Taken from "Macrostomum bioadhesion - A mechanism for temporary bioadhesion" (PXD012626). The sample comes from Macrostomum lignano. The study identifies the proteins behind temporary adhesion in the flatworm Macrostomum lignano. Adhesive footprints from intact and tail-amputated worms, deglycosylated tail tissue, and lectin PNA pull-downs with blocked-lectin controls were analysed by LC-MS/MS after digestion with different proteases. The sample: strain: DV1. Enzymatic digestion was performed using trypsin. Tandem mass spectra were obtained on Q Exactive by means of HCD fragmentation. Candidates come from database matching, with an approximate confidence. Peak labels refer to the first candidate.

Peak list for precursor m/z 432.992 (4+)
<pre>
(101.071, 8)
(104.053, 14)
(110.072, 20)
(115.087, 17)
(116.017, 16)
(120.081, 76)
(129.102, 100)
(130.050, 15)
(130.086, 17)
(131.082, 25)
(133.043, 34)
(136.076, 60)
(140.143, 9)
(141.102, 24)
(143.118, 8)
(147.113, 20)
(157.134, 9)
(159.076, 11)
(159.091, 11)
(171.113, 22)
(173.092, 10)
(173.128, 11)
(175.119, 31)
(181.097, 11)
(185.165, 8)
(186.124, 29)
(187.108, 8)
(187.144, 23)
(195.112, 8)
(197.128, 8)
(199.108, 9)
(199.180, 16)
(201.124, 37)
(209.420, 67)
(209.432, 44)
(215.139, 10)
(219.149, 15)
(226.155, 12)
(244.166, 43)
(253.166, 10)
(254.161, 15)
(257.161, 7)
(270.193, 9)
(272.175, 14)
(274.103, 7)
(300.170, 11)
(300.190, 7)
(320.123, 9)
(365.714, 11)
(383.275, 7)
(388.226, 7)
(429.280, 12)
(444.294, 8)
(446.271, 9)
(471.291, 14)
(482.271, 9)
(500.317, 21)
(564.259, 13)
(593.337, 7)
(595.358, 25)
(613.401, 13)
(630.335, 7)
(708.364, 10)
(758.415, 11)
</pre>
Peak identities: 129.102 y1-18; 130.086 y1-17; 133.043 immonium C(cam); 136.076 immonium Y; 147.113 y1; 199.180 a2; 226.155 y2-18; 244.166 y2; 257.161 internal-AGK; 383.275 b3; 429.280 y4; 482.271 internal-LRPD; 500.317 y5; 595.358 b5; 613.401 y6; 758.415 b6
Best candidate: LLRPDYC[+57.0215]PTLAGKPK
ID confidence: confident
Chemical formula: C78H129N21O21S | Monoisotopic mass: 1727.9393 Da | Bonds covered: 8 of 14 | Measured neutral mass: 1727.939 Da